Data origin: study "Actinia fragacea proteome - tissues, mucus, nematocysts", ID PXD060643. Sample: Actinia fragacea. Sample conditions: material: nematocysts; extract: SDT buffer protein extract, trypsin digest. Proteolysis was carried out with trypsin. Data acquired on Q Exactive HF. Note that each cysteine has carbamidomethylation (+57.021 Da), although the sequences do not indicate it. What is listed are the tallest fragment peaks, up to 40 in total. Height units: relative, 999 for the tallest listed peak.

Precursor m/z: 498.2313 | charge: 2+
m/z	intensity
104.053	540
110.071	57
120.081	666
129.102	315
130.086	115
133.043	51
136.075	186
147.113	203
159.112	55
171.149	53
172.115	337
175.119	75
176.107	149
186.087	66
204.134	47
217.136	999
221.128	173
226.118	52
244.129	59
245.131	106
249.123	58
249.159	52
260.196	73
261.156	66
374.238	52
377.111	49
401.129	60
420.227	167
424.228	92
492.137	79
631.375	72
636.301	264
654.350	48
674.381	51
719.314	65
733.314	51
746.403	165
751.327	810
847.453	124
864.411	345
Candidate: MLDSECLK [0.99]
PTMs: only the fixed ones | Formula: C40H70N10O15S2 | Calculated monoisotopic mass: 994.4464 Da | Matched intensity: 59% | Cleavages seen: 6 of 7 | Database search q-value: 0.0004 | From protein: Rootletin-like isoform X1 (LOC116290534, A0A6P8HCS5) | Measured neutral mass: 994.448 Da
Annotation: 147.11 = y1+ +K, 260.20 = y2+ +L, 420.23 = y3+ +C, 636.30 = y5+ +SE, 751.33 = y6+ +D, 864.41 = y7+ +L, 245.13 = b2+ +ML, 129.10 = y1-H2O+, 130.09 = y1-NH3+, 733.31 = y6-H2O+, 217.14 = a2+, 377.11 = int(SEC), 492.14 = int(DSEC), 104.05 = Imm-M, 133.04 = Imm-C(cam)